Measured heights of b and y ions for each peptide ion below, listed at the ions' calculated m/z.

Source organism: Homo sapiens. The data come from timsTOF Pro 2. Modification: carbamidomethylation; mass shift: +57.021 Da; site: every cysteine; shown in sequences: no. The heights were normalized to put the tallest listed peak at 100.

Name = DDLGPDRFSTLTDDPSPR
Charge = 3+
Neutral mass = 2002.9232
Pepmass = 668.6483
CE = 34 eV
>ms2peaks
m/z=231.061; RelativeIntensity=8; label=b2
m/z=344.145; RelativeIntensity=10; label=b3
m/z=401.167; RelativeIntensity=15; label=b4
m/z=450.725; RelativeIntensity=27; label=y8 2+
m/z=456.257; RelativeIntensity=100; label=y4
m/z=571.283; RelativeIntensity=30; label=y5
m/z=609.293; RelativeIntensity=10; label=b11 2+
m/z=613.246; RelativeIntensity=3; label=b6
m/z=686.310; RelativeIntensity=4; label=y6
m/z=769.348; RelativeIntensity=26; label=b7
m/z=787.358; RelativeIntensity=25; label=y7
m/z=802.389; RelativeIntensity=27; label=y14 2+
m/z=830.900; RelativeIntensity=23; label=y15 2+
m/z=887.442; RelativeIntensity=35; label=y16 2+
m/z=900.442; RelativeIntensity=22; label=y8
m/z=1003.448; RelativeIntensity=25; label=b9
m/z=1104.496; RelativeIntensity=18; label=b10
m/z=1217.580; RelativeIntensity=17; label=b11
$$$$

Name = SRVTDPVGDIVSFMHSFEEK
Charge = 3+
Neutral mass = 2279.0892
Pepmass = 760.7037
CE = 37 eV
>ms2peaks
m/z=276.155; RelativeIntensity=40; label=y2
m/z=388.682; RelativeIntensity=30; label=y6 2+
m/z=405.198; RelativeIntensity=9; label=y3
m/z=520.772; RelativeIntensity=83; label=b10 2+
m/z=559.283; RelativeIntensity=100; label=b5
m/z=571.253; RelativeIntensity=38; label=y9 2+
m/z=620.787; RelativeIntensity=38; label=y10 2+
m/z=639.298; RelativeIntensity=33; label=y5
m/z=677.329; RelativeIntensity=81; label=y11 2+
m/z=755.405; RelativeIntensity=9; label=b7
m/z=776.357; RelativeIntensity=34; label=y6
m/z=812.426; RelativeIntensity=12; label=b8
m/z=907.398; RelativeIntensity=40; label=y7
m/z=927.453; RelativeIntensity=28; label=b9
m/z=1002.978; RelativeIntensity=30; label=b18 2+
m/z=1040.537; RelativeIntensity=23; label=b10
m/z=1054.466; RelativeIntensity=45; label=y8
m/z=1139.605; RelativeIntensity=45; label=b11
m/z=1141.498; RelativeIntensity=60; label=y9
m/z=1240.567; RelativeIntensity=38; label=y10
$$$$

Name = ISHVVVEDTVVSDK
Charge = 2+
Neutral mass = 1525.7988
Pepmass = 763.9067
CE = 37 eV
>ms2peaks
m/z=338.182; RelativeIntensity=58; label=b3
m/z=349.172; RelativeIntensity=43; label=y3
m/z=437.251; RelativeIntensity=60; label=b4
m/z=448.240; RelativeIntensity=63; label=y4
m/z=536.319; RelativeIntensity=20; label=b5
m/z=547.309; RelativeIntensity=46; label=y5
m/z=635.388; RelativeIntensity=64; label=b6
m/z=648.356; RelativeIntensity=35; label=y6
m/z=763.383; RelativeIntensity=59; label=y7
m/z=764.430; RelativeIntensity=100; label=b7
m/z=879.457; RelativeIntensity=23; label=b8
m/z=892.426; RelativeIntensity=24; label=y8
m/z=991.494; RelativeIntensity=58; label=y9
m/z=1090.563; RelativeIntensity=49; label=y10
m/z=1178.642; RelativeIntensity=9; label=b11
m/z=1189.631; RelativeIntensity=55; label=y11
m/z=1326.690; RelativeIntensity=60; label=y12
m/z=1413.722; RelativeIntensity=58; label=y13
$$$$

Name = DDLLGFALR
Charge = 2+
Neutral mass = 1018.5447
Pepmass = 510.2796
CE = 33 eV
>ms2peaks
m/z=231.061; RelativeIntensity=17; label=b2
m/z=288.203; RelativeIntensity=6; label=y2
m/z=344.145; RelativeIntensity=7; label=b3
m/z=359.240; RelativeIntensity=5; label=y3
m/z=457.229; RelativeIntensity=7; label=b4
m/z=506.309; RelativeIntensity=13; label=y4
m/z=563.330; RelativeIntensity=100; label=y5
m/z=676.414; RelativeIntensity=38; label=y6
m/z=789.498; RelativeIntensity=9; label=y7
m/z=904.525; RelativeIntensity=4; label=y8
$$$$

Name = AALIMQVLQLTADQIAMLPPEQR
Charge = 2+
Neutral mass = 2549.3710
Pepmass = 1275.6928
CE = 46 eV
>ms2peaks
m/z=303.178; RelativeIntensity=53; label=y2
m/z=500.290; RelativeIntensity=33; label=b5
m/z=626.326; RelativeIntensity=100; label=y5
m/z=628.349; RelativeIntensity=28; label=b6
m/z=727.417; RelativeIntensity=31; label=b7
m/z=739.410; RelativeIntensity=79; label=y6
m/z=840.501; RelativeIntensity=13; label=b8
m/z=870.450; RelativeIntensity=6; label=y7
m/z=941.487; RelativeIntensity=43; label=y8
m/z=968.560; RelativeIntensity=31; label=b9
m/z=1054.571; RelativeIntensity=28; label=y9
m/z=1081.644; RelativeIntensity=13; label=b10
m/z=1182.692; RelativeIntensity=6; label=b11
m/z=1368.694; RelativeIntensity=20; label=y12
m/z=1368.755; RelativeIntensity=18; label=b13
m/z=1469.742; RelativeIntensity=37; label=y13
m/z=1680.935; RelativeIntensity=6; label=b16
$$$$

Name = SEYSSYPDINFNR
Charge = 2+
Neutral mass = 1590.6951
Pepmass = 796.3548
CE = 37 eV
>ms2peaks
m/z=380.145; RelativeIntensity=100; label=b3
m/z=550.273; RelativeIntensity=38; label=y4
m/z=663.357; RelativeIntensity=78; label=y5
m/z=717.273; RelativeIntensity=78; label=b6
m/z=778.384; RelativeIntensity=27; label=y6
m/z=875.437; RelativeIntensity=47; label=y7
m/z=1038.500; RelativeIntensity=68; label=y8
m/z=1125.532; RelativeIntensity=65; label=y9
m/z=1212.564; RelativeIntensity=78; label=y10
$$$$

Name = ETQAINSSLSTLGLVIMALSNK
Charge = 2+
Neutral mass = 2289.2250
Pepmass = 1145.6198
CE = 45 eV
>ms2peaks
m/z=261.156; RelativeIntensity=59; label=y2
m/z=348.188; RelativeIntensity=99; label=y3
m/z=430.193; RelativeIntensity=25; label=b4
m/z=461.272; RelativeIntensity=63; label=y4
m/z=532.309; RelativeIntensity=58; label=y5
m/z=543.277; RelativeIntensity=100; label=b5
m/z=663.349; RelativeIntensity=39; label=y6
m/z=744.352; RelativeIntensity=30; label=b7
m/z=776.433; RelativeIntensity=52; label=y7
m/z=831.384; RelativeIntensity=43; label=b8
m/z=875.502; RelativeIntensity=42; label=y8
m/z=1031.500; RelativeIntensity=77; label=b10
m/z=1045.607; RelativeIntensity=71; label=y10
m/z=1158.692; RelativeIntensity=16; label=y11
m/z=1245.632; RelativeIntensity=50; label=b12
m/z=1259.739; RelativeIntensity=18; label=y12
m/z=1346.771; RelativeIntensity=17; label=y13
m/z=1415.738; RelativeIntensity=27; label=b14
m/z=1514.806; RelativeIntensity=24; label=b15
$$$$

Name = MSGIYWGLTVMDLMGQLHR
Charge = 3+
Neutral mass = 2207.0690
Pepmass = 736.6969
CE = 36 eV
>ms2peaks
m/z=389.185; RelativeIntensity=49; label=b4
m/z=550.771; RelativeIntensity=75; label=y9 2+
m/z=553.320; RelativeIntensity=54; label=y4
m/z=610.342; RelativeIntensity=72; label=y5
m/z=650.829; RelativeIntensity=55; label=y11 2+
m/z=707.371; RelativeIntensity=47; label=y12 2+
m/z=735.881; RelativeIntensity=71; label=y13 2+
m/z=741.382; RelativeIntensity=100; label=y6
m/z=795.349; RelativeIntensity=33; label=b7
m/z=828.921; RelativeIntensity=47; label=y14 2+
m/z=854.466; RelativeIntensity=34; label=y7
m/z=910.453; RelativeIntensity=53; label=y15 2+
m/z=969.493; RelativeIntensity=37; label=y8
m/z=995.505; RelativeIntensity=67; label=y17 2+
m/z=1009.481; RelativeIntensity=19; label=b9
m/z=1039.021; RelativeIntensity=41; label=y18 2+
m/z=1100.534; RelativeIntensity=53; label=y9
m/z=1300.650; RelativeIntensity=47; label=y11
m/z=1470.756; RelativeIntensity=53; label=y13
$$$$

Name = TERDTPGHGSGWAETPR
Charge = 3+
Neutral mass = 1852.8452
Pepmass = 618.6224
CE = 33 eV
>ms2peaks
m/z=272.172; RelativeIntensity=24; label=y2
m/z=373.219; RelativeIntensity=28; label=y3
m/z=447.707; RelativeIntensity=60; label=b8 2+
m/z=476.218; RelativeIntensity=72; label=b9 2+
m/z=502.226; RelativeIntensity=30; label=b4
m/z=502.262; RelativeIntensity=48; label=y4
m/z=519.734; RelativeIntensity=47; label=b10 2+
m/z=548.244; RelativeIntensity=33; label=b11 2+
m/z=549.260; RelativeIntensity=46; label=y10 2+
m/z=573.299; RelativeIntensity=44; label=y5
m/z=603.273; RelativeIntensity=100; label=b5
m/z=626.297; RelativeIntensity=30; label=y12 2+
m/z=641.284; RelativeIntensity=59; label=b12 2+
m/z=676.821; RelativeIntensity=48; label=y13 2+
m/z=741.324; RelativeIntensity=36; label=b14 2+
m/z=757.348; RelativeIntensity=89; label=b7
m/z=759.378; RelativeIntensity=89; label=y6
m/z=791.848; RelativeIntensity=53; label=b15 2+
m/z=816.400; RelativeIntensity=60; label=y7
m/z=840.374; RelativeIntensity=48; label=b16 2+
m/z=876.906; RelativeIntensity=73; label=y16 2+
m/z=894.406; RelativeIntensity=29; label=b8
m/z=903.432; RelativeIntensity=44; label=y8
m/z=951.428; RelativeIntensity=53; label=b9
m/z=960.453; RelativeIntensity=81; label=y9
m/z=1095.481; RelativeIntensity=11; label=b11
m/z=1097.512; RelativeIntensity=14; label=y10
m/z=1154.534; RelativeIntensity=44; label=y11
$$$$

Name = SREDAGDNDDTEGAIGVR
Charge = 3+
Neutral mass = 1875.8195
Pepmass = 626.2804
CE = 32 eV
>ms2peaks
m/z=274.187; RelativeIntensity=58; label=y2
m/z=331.209; RelativeIntensity=78; label=y3
m/z=444.293; RelativeIntensity=67; label=y4
m/z=480.686; RelativeIntensity=80; label=b9 2+
m/z=488.210; RelativeIntensity=100; label=b4
m/z=515.330; RelativeIntensity=98; label=y5
m/z=538.200; RelativeIntensity=50; label=b10 2+
m/z=559.247; RelativeIntensity=57; label=b5
m/z=572.352; RelativeIntensity=62; label=y6
m/z=588.724; RelativeIntensity=46; label=b11 2+
m/z=616.269; RelativeIntensity=83; label=b6
m/z=653.245; RelativeIntensity=59; label=b12 2+
m/z=701.394; RelativeIntensity=50; label=y7
m/z=731.295; RelativeIntensity=9; label=b7
m/z=802.442; RelativeIntensity=39; label=y8
m/z=845.338; RelativeIntensity=8; label=b8
m/z=917.469; RelativeIntensity=43; label=y9
m/z=960.365; RelativeIntensity=43; label=b9
m/z=1075.392; RelativeIntensity=27; label=b10
$$$$

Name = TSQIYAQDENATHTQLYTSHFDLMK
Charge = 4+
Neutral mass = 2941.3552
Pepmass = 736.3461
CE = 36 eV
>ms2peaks
m/z=317.146; RelativeIntensity=46; label=b3
m/z=391.237; RelativeIntensity=8; label=y3
m/z=506.264; RelativeIntensity=45; label=y4
m/z=593.293; RelativeIntensity=100; label=b5
m/z=691.842; RelativeIntensity=81; label=y11 2+
m/z=861.419; RelativeIntensity=64; label=y14 2+
m/z=877.424; RelativeIntensity=30; label=y7
m/z=896.938; RelativeIntensity=77; label=y15 2+
m/z=953.959; RelativeIntensity=19; label=y16 2+
m/z=978.471; RelativeIntensity=44; label=y8
m/z=1018.481; RelativeIntensity=56; label=y17 2+
m/z=1075.994; RelativeIntensity=54; label=y18 2+
m/z=1076.993; RelativeIntensity=64; label=b19 2+
m/z=1141.535; RelativeIntensity=24; label=y9
m/z=1145.522; RelativeIntensity=75; label=b20 2+
m/z=1175.542; RelativeIntensity=49; label=y20 2+
m/z=1257.074; RelativeIntensity=57; label=y21 2+
m/z=1483.725; RelativeIntensity=19; label=y12
$$$$

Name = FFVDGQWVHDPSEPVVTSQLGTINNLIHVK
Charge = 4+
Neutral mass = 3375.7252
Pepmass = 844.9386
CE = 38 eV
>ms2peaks
m/z=246.181; RelativeIntensity=60; label=y2
m/z=295.144; RelativeIntensity=70; label=b2
m/z=383.240; RelativeIntensity=70; label=y3
m/z=394.213; RelativeIntensity=41; label=b3
m/z=496.324; RelativeIntensity=68; label=y4
m/z=509.239; RelativeIntensity=54; label=b4
m/z=609.408; RelativeIntensity=43; label=y5
m/z=611.369; RelativeIntensity=100; label=y11 2+
m/z=675.399; RelativeIntensity=73; label=y12 2+
m/z=708.323; RelativeIntensity=20; label=b12 2+
m/z=723.451; RelativeIntensity=40; label=y6
m/z=769.438; RelativeIntensity=74; label=y14 2+
m/z=821.370; RelativeIntensity=66; label=b14 2+
m/z=837.494; RelativeIntensity=29; label=y7
m/z=880.399; RelativeIntensity=26; label=b7
m/z=950.578; RelativeIntensity=46; label=y8
m/z=979.467; RelativeIntensity=38; label=b8
m/z=1051.626; RelativeIntensity=11; label=y9
m/z=1073.597; RelativeIntensity=66; label=y20 2+
m/z=1078.508; RelativeIntensity=78; label=b19 2+
m/z=1108.647; RelativeIntensity=76; label=y10
m/z=1116.526; RelativeIntensity=51; label=b9
m/z=1131.110; RelativeIntensity=56; label=y21 2+
m/z=1221.731; RelativeIntensity=38; label=y11
m/z=1349.790; RelativeIntensity=76; label=y12
m/z=1544.680; RelativeIntensity=43; label=b13
$$$$

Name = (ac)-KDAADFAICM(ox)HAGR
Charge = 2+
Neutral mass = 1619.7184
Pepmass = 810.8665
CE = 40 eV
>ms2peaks
m/z=286.140; RelativeIntensity=45; label=b2
m/z=357.177; RelativeIntensity=100; label=b3
m/z=543.241; RelativeIntensity=16; label=b5
m/z=587.272; RelativeIntensity=25; label=y5
m/z=1034.461; RelativeIntensity=24; label=b9
m/z=1264.556; RelativeIntensity=15; label=y11
m/z=1335.593; RelativeIntensity=15; label=y12
$$$$

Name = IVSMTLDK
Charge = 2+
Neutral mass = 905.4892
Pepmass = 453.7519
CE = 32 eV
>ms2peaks
m/z=213.160; RelativeIntensity=100; label=b2
m/z=375.224; RelativeIntensity=40; label=y3
m/z=607.312; RelativeIntensity=23; label=y5
m/z=694.344; RelativeIntensity=70; label=y6
m/z=793.412; RelativeIntensity=35; label=y7
$$$$